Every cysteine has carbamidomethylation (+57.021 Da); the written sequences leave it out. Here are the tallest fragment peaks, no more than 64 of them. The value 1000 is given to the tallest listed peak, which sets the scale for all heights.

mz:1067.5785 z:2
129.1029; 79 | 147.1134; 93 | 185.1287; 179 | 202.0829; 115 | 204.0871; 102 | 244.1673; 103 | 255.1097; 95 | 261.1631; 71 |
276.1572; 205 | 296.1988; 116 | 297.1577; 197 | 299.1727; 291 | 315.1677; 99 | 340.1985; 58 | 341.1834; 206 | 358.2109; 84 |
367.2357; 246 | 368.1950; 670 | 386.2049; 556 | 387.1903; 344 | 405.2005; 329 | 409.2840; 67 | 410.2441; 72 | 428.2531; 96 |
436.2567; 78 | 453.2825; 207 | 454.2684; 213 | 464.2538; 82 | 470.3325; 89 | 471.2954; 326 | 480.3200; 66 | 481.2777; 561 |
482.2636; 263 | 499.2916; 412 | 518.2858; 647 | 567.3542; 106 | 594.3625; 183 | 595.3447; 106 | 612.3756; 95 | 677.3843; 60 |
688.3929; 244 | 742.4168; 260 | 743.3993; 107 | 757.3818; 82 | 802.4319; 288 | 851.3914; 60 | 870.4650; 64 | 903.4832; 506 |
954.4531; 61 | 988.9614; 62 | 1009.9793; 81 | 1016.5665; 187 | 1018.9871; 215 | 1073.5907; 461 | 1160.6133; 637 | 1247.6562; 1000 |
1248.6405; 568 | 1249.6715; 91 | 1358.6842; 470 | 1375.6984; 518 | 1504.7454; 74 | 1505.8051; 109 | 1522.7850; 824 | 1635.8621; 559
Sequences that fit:
* LANSILFQSSGLTNGIIEEK, probability 99%
Modifications: none; Precursor error: +5.0 ppm; Protein: Guanine nucleotide-binding protein-like 3 (GNL3, Q9BVP2); Location: 448-467; Taxon: Homo sapiens; Observed mass: 2133.142 Da
Assignments: y1 at 147.11; y2 at 276.16; y3 at 405.20; y4 at 518.29; y6 at 688.39; y7 at 802.43; y8 at 903.48; y9 at 1016.57; y10 at 1073.59; y11 at 1160.61; y12 at 1247.66; y14 at 1522.79; y15 at 1635.86; b2 at 185.13; b3 at 299.17; b4 at 386.20; b5 at 499.29; b6 at 612.38; y1-H2O at 129.10; y3-H2O at 387.19; y13-NH3 at 1358.68; b4-H2O at 368.20; b5-H2O at 481.28; b5-NH3 at 482.26; b6-H2O at 594.36; b6-NH3 at 595.34; b7-NH3 at 742.42; a4 at 358.21; a5 at 471.30; internal-NS at 202.08; internal-LF at 261.16; internal-NSI-H2O at 297.16; internal-NSI at 315.17; internal-NSIL at 428.25

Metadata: The sample derives from Homo sapiens. Dissociation method: HCD.